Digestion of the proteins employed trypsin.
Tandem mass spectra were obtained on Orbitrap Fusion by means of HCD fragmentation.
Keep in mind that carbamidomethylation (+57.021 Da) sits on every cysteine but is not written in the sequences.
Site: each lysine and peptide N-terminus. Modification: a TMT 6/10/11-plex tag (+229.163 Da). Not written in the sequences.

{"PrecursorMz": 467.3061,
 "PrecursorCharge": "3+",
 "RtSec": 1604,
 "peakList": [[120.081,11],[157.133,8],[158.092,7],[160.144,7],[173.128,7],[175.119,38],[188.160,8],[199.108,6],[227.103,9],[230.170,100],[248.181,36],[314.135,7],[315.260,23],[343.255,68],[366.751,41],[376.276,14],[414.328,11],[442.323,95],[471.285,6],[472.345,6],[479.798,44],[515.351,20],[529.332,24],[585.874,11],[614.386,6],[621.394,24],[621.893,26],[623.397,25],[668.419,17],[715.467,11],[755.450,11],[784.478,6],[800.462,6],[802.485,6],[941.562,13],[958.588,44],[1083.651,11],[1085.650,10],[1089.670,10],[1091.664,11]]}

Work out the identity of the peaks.
175.119 y1; 366.751 y4²⁺; 958.588 y6; 479.798 y6²⁺; 529.332 y7²⁺; 343.255 b1; 442.323 b2; 668.419 b4; 755.450 b5; 158.092 y1-NH3; 515.351 y2-NH3; 715.467 y4-NH3; 941.562 y6-NH3; 471.285 y6-NH3²⁺; 315.260 a1; 414.328 a2; 199.108 int PE-CO; 227.103 int PE; 314.135 int PES; 784.478 int PESLK; 230.170 intact tag

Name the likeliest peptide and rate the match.
LVPESLKR
Certainty: 0.99

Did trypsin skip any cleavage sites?
1, on the C-terminal side of K7.

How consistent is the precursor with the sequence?
Calculated m/z 467.3061 implies an error of 0.0 ppm.

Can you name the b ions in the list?
b1, b2, b4 and b5.

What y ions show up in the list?
y1, y4, y6 and y7.